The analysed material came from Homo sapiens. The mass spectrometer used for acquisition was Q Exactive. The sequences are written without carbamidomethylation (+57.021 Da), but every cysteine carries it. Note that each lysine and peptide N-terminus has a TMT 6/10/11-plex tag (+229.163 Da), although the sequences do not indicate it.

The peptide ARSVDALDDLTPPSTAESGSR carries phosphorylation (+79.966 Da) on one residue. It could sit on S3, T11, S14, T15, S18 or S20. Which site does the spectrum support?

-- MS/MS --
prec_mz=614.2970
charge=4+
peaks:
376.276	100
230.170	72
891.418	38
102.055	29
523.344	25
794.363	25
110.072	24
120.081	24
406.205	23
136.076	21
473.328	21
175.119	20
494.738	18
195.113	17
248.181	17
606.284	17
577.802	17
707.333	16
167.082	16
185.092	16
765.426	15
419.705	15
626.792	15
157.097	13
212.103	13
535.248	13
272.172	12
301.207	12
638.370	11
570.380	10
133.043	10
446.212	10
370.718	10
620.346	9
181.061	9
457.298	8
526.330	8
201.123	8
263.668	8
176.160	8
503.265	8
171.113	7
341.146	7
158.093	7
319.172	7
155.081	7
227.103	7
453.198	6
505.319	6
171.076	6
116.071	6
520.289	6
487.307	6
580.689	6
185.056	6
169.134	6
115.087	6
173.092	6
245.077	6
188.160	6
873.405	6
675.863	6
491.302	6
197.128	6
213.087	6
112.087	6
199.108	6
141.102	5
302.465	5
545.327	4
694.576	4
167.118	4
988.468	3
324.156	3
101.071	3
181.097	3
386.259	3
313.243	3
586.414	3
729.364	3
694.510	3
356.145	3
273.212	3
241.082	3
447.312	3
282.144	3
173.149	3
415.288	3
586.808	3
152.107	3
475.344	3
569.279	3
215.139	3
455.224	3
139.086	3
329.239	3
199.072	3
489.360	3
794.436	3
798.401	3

ARS[+79.9663]VDALDDLTPPSTAESGSR, with S3 as the site. There is a fit between b5 2+ at 419.705, b8 2+ at 569.279 and b9 2+ at 626.792 and S3, and none between b5 2+ at 419.705, b8 2+ at 569.279 and b9 2+ at 626.792 and T11. There is a fit between y10 2+ at 494.738, y8 at 794.363 and y9 at 891.418 and S3, and none between y10 2+ at 494.738, y8 at 794.363 and y9 at 891.418 and S14. Putting the modification on S3 matches y10 2+ at 494.738, y8 at 794.363 and y9 at 891.418; putting it on T15 does not.

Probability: 99%
Assignments:
- immonium E, 102.055
- immonium R-NH3, 112.087
- y1-NH3, 158.093
- y1, 175.119
- intact tag, 230.170
- b3-H3PO4 2+, 263.668
- a1, 273.212
- internal-PPS, 282.144
- b1, 301.207
- y3, 319.172
- b5-H3PO4 2+, 370.718
- y4, 406.205
- b5 2+, 419.705
- y9 2+, 446.212
- b6 2+, 455.224
- y10 2+, 494.738
- b8-H3PO4 2+, 520.289
- b3-H3PO4, 526.330
- y5, 535.248
- b8 2+, 569.279
- b9-H3PO4 2+, 577.802
- y6, 606.284
- b9 2+, 626.792
- y7, 707.333
- y8, 794.363
- y9-H2O, 873.405
- y9, 891.418
- y10, 988.468